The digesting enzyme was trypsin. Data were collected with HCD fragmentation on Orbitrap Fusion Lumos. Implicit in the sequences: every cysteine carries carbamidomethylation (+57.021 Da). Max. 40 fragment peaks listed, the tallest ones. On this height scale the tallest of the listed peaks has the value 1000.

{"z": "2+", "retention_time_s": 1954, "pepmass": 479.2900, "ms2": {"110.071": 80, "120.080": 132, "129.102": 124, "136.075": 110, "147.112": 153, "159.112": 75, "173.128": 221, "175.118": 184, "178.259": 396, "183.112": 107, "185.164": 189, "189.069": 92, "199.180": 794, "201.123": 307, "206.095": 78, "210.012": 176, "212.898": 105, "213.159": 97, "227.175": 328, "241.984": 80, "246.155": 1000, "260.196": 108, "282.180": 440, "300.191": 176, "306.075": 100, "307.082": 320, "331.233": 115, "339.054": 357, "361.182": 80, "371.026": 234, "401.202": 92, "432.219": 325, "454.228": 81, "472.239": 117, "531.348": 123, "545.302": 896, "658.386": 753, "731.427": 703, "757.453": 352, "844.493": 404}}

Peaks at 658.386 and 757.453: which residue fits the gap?
They sit 99.067 apart, and that matches valine (V) (residue mass 99.068).

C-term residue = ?
R, that is, arginine.

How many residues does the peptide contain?
9 residues long.

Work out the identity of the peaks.
175.118: y1, 246.155: y2, 361.182: y3, 432.219: y4, 545.302: y5, 658.386: y6, 757.453: y7, 844.493: y8, 201.123: b2, 300.191: b3, 183.112: b2-H2O, 282.180: b3-H2O, 173.128: a2, 185.164: internal VI-CO, 199.180: internal IL-CO, 213.159: internal VI, 227.175: internal IL

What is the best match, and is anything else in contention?
LSVILADAR
Assignment confidence: near certain

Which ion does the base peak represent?
m/z 246.155 is identified as y2, representing the last 2 residues (AR), charge 1+.

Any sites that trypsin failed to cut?
None present.

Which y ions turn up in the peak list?
y1, y2, y3, y4, y5, y6, y7 and y8.